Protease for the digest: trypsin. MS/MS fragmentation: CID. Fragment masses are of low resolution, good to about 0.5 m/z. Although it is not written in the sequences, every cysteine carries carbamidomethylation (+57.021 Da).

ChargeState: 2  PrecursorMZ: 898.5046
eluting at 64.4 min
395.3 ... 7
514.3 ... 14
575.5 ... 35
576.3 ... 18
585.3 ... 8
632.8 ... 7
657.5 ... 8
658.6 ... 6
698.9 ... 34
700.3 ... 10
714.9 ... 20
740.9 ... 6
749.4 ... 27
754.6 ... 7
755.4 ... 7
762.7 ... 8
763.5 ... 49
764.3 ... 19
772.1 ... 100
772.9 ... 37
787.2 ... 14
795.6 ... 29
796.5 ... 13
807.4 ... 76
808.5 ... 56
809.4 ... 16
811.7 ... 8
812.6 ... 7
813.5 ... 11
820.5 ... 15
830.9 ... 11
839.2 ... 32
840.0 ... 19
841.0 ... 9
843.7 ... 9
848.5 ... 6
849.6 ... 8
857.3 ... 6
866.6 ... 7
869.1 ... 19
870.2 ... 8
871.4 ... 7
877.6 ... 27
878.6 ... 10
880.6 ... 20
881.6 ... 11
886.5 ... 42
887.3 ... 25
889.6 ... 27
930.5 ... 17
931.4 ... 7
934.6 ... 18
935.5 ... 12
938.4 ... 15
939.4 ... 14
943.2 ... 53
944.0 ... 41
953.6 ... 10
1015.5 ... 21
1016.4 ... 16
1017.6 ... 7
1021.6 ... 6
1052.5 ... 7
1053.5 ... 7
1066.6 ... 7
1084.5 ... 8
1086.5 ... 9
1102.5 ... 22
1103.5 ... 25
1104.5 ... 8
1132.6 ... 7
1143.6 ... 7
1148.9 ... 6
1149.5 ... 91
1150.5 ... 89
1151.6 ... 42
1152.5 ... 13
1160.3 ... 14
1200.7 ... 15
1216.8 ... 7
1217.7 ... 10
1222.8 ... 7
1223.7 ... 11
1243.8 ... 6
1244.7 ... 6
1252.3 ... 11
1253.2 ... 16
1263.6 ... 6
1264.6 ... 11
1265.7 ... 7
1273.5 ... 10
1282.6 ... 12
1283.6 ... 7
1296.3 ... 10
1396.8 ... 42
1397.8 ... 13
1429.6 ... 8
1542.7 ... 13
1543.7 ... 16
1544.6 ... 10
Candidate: GGLATPVGGGVSSLNLQLR
Confidence: 0.90
Molecular formula: C77H134N24O25
Calculated monoisotopic mass: 1794.9952 Da
Precursor error: -0.3 ppm
Share of listed intensity explained: 13%
Neutral mass: 1794.995 Da
Order not fixed by the main ion series: G1-T5, P6-V7, G10-V11, S13-R19
Fragment ions: y(7) = 843.7; y(8) = 930.5; y(10) = 1086.5; y(11) = 1143.6; y(12) = 1200.7; y(14) = 1396.8; y(14)²⁺ = 698.9; b(11) = 866.6; b(12) = 953.6; b(11)-H2O = 848.5; b(10)-H2O or y(15)²⁺ = 749.4; precursor-H2O²⁺ = 889.6; y(8)+i = 931.4; y(14)+i = 1397.8